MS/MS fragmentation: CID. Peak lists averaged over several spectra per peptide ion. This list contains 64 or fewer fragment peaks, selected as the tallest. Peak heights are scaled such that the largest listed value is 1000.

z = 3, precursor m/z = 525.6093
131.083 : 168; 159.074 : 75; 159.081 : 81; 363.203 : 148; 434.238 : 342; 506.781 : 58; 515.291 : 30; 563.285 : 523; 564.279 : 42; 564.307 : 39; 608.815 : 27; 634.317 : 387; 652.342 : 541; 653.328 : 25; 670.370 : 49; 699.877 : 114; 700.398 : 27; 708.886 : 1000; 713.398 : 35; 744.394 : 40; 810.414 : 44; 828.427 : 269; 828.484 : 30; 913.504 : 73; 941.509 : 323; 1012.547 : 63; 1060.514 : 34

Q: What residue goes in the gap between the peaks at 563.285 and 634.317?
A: The interval measures 71.032 and matches alanine (A), residue mass 71.037.

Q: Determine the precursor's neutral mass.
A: 1573.806 Da = 3 × (m/z − 1.00728).

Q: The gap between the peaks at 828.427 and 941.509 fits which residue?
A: The separation is 113.082, consistent with leucine or isoleucine (L/I) at residue mass 113.084.

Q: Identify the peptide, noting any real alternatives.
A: SALSRPESLAEATSR (0.99)

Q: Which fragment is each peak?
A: a2 = 131.083, b2 = 159.074, y3 = 363.203, y4 = 434.238, b10^2+ = 506.781, b5 = 515.291, y5 = 563.285, y5 13C = 564.279, y11^2+ = 608.815, y6 = 634.317, y12^2+ = 652.342, y13-H2O^2+ = 699.877, y13^2+ = 708.886, y14^2+ = 744.394, b8-H2O = 810.414, b8 = 828.427, a9 = 913.504, b9 = 941.509, b10 = 1012.547, y10 = 1060.514

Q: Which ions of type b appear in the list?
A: b2, b5, b8, b9 and b10.